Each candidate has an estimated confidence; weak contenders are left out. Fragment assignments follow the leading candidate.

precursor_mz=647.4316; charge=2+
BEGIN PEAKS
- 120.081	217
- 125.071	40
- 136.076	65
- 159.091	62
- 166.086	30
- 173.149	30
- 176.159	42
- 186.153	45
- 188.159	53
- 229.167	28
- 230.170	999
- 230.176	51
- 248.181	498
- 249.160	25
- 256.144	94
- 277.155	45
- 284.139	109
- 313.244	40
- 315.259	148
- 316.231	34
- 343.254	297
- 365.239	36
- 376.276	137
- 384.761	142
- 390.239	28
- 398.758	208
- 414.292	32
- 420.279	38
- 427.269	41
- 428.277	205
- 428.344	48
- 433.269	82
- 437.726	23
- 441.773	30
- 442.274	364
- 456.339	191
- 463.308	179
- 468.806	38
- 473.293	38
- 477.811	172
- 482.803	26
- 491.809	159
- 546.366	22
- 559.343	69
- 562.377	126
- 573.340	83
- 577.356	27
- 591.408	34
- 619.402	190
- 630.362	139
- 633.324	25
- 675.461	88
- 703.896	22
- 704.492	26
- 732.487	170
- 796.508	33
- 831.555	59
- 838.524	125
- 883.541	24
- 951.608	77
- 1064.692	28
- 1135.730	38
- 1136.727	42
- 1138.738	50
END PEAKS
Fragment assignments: y1 = 376.276, y2 = 463.308, y3 = 562.377, y4 = 675.461, y5 = 838.524, y6 = 951.608, b1 = 343.254, b2 = 456.339, b3 = 619.402, b4 = 732.487, b5 = 831.555, a1 = 315.259, a2 = 428.344, a3 = 591.408, a4 = 704.492, internal IYL = 390.239, immonium Y = 136.076, tag ion = 230.170
Call: (+229.16)-LIYLVSK(+229.16) [0.99]
Formula: C57[13C]8H110N10[15N]2O14
Calculated monoisotopic mass: 1292.8474 Da
Mass error: +1.0 ppm
Share of listed intensity explained: 45%
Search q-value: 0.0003
Measured neutral mass: 1292.849 Da
Order taken from the database: none

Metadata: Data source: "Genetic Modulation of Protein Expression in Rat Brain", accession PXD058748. Biological source: Rattus norvegicus. Conditions of this sample: material: whole brain. The peptides come from proteins digested with trypsin. The fragmentation method was HCD, and the measurements were made on Orbitrap Fusion.